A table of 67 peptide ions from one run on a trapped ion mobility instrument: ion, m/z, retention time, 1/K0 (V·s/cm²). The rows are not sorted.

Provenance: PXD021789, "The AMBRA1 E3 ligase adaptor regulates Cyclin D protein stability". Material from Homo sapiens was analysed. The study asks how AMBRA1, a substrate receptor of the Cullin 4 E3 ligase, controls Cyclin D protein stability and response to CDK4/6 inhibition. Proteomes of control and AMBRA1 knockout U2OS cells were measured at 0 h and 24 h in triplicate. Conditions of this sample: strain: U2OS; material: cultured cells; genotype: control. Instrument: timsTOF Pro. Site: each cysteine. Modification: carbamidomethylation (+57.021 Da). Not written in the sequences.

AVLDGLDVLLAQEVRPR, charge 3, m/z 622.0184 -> 1/K0 0.950, RT 31.3 min
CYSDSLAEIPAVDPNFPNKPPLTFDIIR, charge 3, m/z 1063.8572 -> 1/K0 1.070, RT 33.8 min
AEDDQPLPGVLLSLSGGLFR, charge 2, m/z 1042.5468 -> 1/K0 1.218, RT 39.6 min
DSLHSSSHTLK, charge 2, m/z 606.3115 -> 1/K0 0.943, RT 19.3 min
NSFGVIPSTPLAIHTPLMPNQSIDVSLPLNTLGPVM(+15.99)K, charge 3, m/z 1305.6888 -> 1/K0 1.208, RT 37.3 min
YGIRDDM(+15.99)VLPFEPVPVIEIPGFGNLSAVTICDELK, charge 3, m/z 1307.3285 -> 1/K0 1.189, RT 41.7 min
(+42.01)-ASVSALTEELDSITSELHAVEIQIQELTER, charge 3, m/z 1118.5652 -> 1/K0 1.198, RT 47.1 min
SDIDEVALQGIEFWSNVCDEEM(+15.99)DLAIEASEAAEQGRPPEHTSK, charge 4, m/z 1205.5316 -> 1/K0 1.039, RT 40.7 min
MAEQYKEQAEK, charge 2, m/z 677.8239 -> 1/K0 0.989, RT 1.7 min
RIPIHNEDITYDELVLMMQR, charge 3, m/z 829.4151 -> 1/K0 0.971, RT 27.5 min
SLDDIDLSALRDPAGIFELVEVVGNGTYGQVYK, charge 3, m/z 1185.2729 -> 1/K0 1.190, RT 43.6 min
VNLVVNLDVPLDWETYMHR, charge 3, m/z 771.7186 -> 1/K0 0.962, RT 34.9 min
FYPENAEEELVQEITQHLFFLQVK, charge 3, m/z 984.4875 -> 1/K0 1.025, RT 44.7 min
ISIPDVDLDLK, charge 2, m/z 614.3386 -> 1/K0 0.920, RT 26.0 min
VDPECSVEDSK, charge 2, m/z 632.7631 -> 1/K0 0.910, RT 6.7 min
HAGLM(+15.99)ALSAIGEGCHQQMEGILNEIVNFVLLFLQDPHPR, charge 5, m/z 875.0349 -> 1/K0 1.092, RT 47.1 min
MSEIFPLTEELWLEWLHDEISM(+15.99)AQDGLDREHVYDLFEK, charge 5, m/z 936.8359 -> 1/K0 1.097, RT 45.4 min
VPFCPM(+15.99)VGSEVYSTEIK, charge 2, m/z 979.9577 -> 1/K0 1.174, RT 22.4 min
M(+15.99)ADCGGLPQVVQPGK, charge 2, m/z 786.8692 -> 1/K0 1.018, RT 15.6 min
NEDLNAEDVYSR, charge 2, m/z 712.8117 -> 1/K0 0.987, RT 12.8 min
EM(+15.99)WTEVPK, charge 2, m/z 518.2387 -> 1/K0 0.923, RT 12.2 min
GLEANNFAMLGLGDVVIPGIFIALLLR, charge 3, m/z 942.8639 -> 1/K0 1.184, RT 47.2 min
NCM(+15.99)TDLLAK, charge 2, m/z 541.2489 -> 1/K0 0.910, RT 10.1 min
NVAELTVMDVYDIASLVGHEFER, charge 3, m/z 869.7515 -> 1/K0 1.091, RT 45.1 min
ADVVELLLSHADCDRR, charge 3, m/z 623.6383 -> 1/K0 0.894, RT 25.8 min
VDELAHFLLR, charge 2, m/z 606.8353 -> 1/K0 0.976, RT 23.5 min
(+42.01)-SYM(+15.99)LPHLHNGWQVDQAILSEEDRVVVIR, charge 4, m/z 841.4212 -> 1/K0 1.072, RT 29.8 min
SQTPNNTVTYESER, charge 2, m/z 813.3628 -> 1/K0 1.033, RT 8.1 min
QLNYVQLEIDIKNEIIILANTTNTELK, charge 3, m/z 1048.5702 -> 1/K0 1.107, RT 43.6 min
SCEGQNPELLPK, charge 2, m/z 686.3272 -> 1/K0 0.970, RT 12.3 min
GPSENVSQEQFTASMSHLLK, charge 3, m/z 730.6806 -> 1/K0 1.001, RT 23.4 min
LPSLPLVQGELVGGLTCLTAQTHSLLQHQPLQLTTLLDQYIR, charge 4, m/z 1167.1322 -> 1/K0 1.250, RT 46.4 min
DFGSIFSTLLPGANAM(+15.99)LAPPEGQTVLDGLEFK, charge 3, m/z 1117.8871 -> 1/K0 1.142, RT 42.4 min
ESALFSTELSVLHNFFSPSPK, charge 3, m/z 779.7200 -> 1/K0 0.997, RT 37.5 min
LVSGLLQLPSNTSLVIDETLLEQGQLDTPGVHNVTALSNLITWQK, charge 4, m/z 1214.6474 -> 1/K0 1.152, RT 42.3 min
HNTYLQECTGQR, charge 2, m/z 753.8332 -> 1/K0 0.997, RT 6.7 min
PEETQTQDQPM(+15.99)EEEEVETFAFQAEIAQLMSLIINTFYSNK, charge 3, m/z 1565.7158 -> 1/K0 1.262, RT 47.2 min
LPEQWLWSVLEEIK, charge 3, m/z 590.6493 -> 1/K0 0.855, RT 41.9 min
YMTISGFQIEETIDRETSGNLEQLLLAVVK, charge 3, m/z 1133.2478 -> 1/K0 1.117, RT 44.0 min
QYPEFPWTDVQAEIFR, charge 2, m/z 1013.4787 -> 1/K0 1.177, RT 34.5 min
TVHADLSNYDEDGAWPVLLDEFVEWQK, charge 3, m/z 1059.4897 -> 1/K0 1.065, RT 38.5 min
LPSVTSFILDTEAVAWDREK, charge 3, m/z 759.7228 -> 1/K0 1.002, RT 34.9 min
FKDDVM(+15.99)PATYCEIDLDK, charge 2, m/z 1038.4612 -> 1/K0 1.201, RT 18.8 min
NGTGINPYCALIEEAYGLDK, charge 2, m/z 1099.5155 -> 1/K0 1.255, RT 32.6 min
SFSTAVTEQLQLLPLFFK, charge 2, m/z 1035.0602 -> 1/K0 1.221, RT 41.1 min
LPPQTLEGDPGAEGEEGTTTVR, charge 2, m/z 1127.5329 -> 1/K0 1.241, RT 16.1 min
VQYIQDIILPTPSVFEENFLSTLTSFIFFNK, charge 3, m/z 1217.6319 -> 1/K0 1.209, RT 47.1 min
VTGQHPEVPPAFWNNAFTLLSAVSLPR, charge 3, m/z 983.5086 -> 1/K0 1.112, RT 40.0 min
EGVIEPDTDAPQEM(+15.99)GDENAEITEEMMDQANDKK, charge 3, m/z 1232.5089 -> 1/K0 1.111, RT 21.7 min
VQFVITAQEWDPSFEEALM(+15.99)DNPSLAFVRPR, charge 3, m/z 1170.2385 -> 1/K0 1.156, RT 36.5 min
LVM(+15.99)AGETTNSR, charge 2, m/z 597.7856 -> 1/K0 0.907, RT 3.4 min
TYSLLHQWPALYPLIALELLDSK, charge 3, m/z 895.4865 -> 1/K0 1.016, RT 44.0 min
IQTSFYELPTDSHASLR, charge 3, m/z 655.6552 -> 1/K0 0.951, RT 20.6 min
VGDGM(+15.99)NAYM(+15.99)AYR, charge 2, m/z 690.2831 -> 1/K0 0.964, RT 9.2 min
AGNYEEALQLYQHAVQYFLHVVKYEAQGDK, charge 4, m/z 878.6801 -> 1/K0 1.045, RT 41.7 min
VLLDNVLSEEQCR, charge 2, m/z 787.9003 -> 1/K0 1.048, RT 21.2 min
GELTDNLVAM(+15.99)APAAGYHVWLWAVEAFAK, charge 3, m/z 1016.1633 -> 1/K0 1.087, RT 43.1 min
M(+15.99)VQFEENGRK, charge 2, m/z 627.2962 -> 1/K0 0.918, RT 4.4 min
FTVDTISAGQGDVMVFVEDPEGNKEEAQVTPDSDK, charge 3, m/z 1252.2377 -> 1/K0 1.130, RT 27.6 min
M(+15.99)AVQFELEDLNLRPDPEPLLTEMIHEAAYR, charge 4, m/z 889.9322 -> 1/K0 1.125, RT 37.2 min
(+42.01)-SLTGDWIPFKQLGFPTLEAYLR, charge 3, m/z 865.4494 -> 1/K0 1.000, RT 36.8 min
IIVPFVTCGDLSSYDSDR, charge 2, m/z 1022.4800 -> 1/K0 1.185, RT 28.3 min
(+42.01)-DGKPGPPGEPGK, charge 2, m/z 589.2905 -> 1/K0 0.908, RT 19.3 min
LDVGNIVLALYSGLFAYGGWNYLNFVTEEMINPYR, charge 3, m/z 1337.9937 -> 1/K0 1.239, RT 47.2 min
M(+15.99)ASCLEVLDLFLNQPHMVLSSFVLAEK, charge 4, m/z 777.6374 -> 1/K0 1.011, RT 43.0 min
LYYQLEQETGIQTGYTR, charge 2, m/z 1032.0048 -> 1/K0 1.204, RT 21.0 min
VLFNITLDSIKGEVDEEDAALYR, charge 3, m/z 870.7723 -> 1/K0 1.008, RT 32.0 min